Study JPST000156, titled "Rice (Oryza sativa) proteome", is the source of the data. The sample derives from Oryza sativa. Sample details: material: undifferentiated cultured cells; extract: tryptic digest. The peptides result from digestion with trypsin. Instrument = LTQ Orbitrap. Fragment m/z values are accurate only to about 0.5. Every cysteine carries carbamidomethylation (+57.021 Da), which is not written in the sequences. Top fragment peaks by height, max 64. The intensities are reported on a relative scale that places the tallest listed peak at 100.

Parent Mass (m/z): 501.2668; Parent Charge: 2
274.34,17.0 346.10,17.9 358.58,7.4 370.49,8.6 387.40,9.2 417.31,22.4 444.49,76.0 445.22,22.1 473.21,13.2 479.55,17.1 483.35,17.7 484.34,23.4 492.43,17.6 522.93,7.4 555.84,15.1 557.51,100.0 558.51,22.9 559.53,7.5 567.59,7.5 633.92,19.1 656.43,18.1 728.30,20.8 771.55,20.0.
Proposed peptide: DDDVLGLVR
Confidence: 0.99
Modifications: none
Elemental formula: C42H72N12O16
Calculated mass: 1000.5189 Da
Error: +0.1 ppm
Cleavages seen: 6 of 8
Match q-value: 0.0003
Precursor neutral mass: 1000.519 Da
Order not fixed by the main ion series: V8-R9
Peaks accounted for: 274.34 is y2 +VR; 387.40 is y3 +L; 444.49 is y4 +G; 557.51 is y5 +L; 656.43 is y6 +V; 771.55 is y7 +D; 346.10 is b3 +DDD; 445.22 is b4 +V; 728.30 is b7 +LGL; 492.43 is precursor-18^2; 558.51 is y5+i